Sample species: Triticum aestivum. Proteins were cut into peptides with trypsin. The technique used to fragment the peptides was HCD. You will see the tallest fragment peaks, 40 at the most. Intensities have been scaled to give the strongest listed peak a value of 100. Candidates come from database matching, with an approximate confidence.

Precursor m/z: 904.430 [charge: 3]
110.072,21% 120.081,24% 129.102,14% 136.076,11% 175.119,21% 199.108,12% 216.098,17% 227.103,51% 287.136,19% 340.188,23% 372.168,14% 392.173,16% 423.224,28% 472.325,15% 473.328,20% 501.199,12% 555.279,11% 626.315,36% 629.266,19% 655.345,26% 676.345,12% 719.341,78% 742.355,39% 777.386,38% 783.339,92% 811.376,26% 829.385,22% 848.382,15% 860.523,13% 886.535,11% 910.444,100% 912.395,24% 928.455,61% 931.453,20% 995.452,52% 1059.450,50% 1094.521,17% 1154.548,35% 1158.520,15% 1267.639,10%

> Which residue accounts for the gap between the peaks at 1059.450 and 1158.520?
gap=99.070; residue=valine (V); residue mass=99.068

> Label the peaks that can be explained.
* 783.339 = y7+
* 392.173 = y7++
* 1059.450 = y9+
* 1158.520 = y10+
* 372.168 = b3+
* 629.266 = b5+
* 742.355 = b6+
* 829.385 = b7+
* 928.455 = b8+
* 1154.548 = b10+
* 1267.639 = b11+
* 777.386 = b14++
* 129.102 = y1-H2O+
* 719.341 = y7-CH4SO+
* 848.382 = y8-CH4SO+
* 995.452 = y9-CH4SO+
* 1094.521 = y10-CH4SO+
* 811.376 = b7-H2O+
* 910.444 = b8-H2O+
* 199.108 = int PE-CO
* 216.098 = int TN
* 227.103 = int PE
* 287.136 = int TNA
* 340.188 = int PEI
* 555.279 = int PEITN
* 626.315 = int PEITNA
* 110.072 = imm(H)
* 120.081 = imm(F)
* 136.076 = imm(Y)

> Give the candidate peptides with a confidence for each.
AYHEQLSVPEITNAVFEPSSM[Oxidation]M[Oxidation]AK (prob. 0.99)

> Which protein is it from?
Tubulin alpha chain (LOC100049054, A4K4Z3), residues 281 to 304; the same sequence is also encoded elsewhere (other genes: 4).

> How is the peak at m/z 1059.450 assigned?
The ion observed at m/z 1059.450 is y9+. It represents the last 9 residues (FEPSSMMAK), charge 1+.

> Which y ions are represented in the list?
y7, y9 and y10.

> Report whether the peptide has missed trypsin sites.
None.